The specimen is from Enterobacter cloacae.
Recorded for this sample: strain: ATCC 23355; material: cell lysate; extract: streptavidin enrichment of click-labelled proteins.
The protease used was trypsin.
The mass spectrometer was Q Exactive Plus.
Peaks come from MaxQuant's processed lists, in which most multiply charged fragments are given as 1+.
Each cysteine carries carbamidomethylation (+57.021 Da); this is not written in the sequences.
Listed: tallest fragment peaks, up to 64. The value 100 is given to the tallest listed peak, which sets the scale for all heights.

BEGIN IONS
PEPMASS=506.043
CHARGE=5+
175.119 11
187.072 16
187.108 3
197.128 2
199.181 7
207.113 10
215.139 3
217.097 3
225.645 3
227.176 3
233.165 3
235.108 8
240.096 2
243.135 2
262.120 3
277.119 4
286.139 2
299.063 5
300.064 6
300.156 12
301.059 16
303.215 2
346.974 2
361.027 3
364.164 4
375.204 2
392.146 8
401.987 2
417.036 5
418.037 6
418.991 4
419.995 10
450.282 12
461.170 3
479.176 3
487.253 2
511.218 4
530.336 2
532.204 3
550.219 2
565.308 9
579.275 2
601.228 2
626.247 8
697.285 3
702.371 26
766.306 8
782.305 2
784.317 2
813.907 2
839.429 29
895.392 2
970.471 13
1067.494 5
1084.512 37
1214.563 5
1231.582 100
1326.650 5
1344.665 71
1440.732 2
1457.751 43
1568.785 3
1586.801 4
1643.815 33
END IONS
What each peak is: {"175.119": "y(1)", "187.072": "internal DA", "187.108": "internal SV", "199.181": "internal LL-28", "207.113": "a(2)", "215.139": "internal EL-28", "217.097": "b(2)-18", "225.645": "y(3)^2", "227.176": "internal LL", "235.108": "b(2)", "243.135": "internal EL", "262.120": "internal FN", "277.119": "internal FE", "286.139": "internal VGE", "300.156": "internal GEL", "303.215": "y(2)", "364.164": "b(3)-18", "375.204": "internal LFN", "392.146": "internal FED", "450.282": "y(3)", "479.176": "internal SFED", "511.218": "b(4)", "565.308": "y(4)", "626.247": "b(5)", "697.285": "b(6)", "702.371": "y(5)", "766.306": "b(7)-18", "784.317": "b(7)", "839.429": "y(6)", "970.471": "y(7)", "1067.494": "y(8)-17", "1084.512": "y(8)", "1214.563": "y(9)-17", "1231.582": "y(9)", "1326.650": "y(10)-18", "1344.665": "y(10)", "1440.732": "y(11)-17", "1457.751": "y(11)", "1568.785": "y(12)-18", "1586.801": "y(12)", "1643.815": "y(13)"}
Putative peptide: FSFEDASVGELLFNMHHDFKR
Conf.: secure, 99%
Modified residues: none | Calculated monoisotopic mass: 2525.1798 Da | Bonds covered: 18 of 20 | Protein match: Carboxy-S-adenosyl-L-methionine synthase (cmoA, A0A7H8UGT7) | Measured neutral mass: 2525.179 Da | Order not shown by the fragments: F1-S2, F3-E4